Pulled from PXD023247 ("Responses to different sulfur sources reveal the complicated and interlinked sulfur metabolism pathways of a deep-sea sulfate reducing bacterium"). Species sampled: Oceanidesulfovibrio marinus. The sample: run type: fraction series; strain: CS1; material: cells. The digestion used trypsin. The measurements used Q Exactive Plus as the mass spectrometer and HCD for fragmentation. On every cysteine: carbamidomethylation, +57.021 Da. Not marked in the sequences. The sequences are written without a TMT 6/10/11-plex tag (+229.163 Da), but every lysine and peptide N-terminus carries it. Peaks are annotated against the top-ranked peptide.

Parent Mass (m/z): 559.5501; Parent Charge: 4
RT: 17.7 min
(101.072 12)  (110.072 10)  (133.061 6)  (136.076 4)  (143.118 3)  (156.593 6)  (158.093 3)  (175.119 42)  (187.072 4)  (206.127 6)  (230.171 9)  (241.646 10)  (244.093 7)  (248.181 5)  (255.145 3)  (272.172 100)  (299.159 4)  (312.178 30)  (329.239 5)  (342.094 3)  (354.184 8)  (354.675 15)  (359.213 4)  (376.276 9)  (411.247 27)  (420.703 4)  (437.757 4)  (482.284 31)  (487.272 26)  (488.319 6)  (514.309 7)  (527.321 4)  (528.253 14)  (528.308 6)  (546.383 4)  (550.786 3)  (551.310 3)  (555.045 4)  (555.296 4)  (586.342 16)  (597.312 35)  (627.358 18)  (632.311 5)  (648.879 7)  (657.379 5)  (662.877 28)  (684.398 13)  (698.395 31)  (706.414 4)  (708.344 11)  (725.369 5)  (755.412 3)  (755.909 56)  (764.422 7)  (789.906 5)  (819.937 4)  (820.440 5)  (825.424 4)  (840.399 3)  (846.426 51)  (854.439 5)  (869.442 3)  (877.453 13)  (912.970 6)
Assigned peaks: 175.12 [y1]; 312.18 [y2]; 156.59 [y2++]; 411.25 [y3]; 206.13 [y3++]; 482.28 [y4]; 241.65 [y4++]; 597.31 [y5]; 299.16 [y5++]; 725.37 [y6]; 840.40 [y7]; 420.70 [y7++]; 789.91 [y14++]; 825.42 [y15++]; 359.21 [b1]; 487.27 [b2]; 586.34 [b3]; 657.38 [b4]; 514.31 [b7++]; 627.36 [b9++]; 662.88 [b10++]; 698.40 [b11++]; 755.91 [b12++]; 819.94 [b13++]; 877.45 [b14++]; 912.97 [b15++]; 158.09 [y1-NH3]; 708.34 [y6-NH3]; 354.18 [y6-H2O++]; 354.68 [y6-NH3++]; 555.05 [prec-H2O++++]; 555.30 [prec-NH3++++]; 187.07 [internal AD]; 244.09 [internal DQ]; 101.07 [imm. Q]; 110.07 [imm. H]; 230.17 [tag ion]; 820.44 [b13++ isotope]
Best match: EQVATIRPEAADQDAVHR (confidence 99%)
Modified residues: only the fixed ones
Formula: C91[13C]4H156N29[15N]O32
Share of listed intensity explained: 65%
Backbone bonds with an ion: 14 of 17
Neutral mass: 2234.171 Da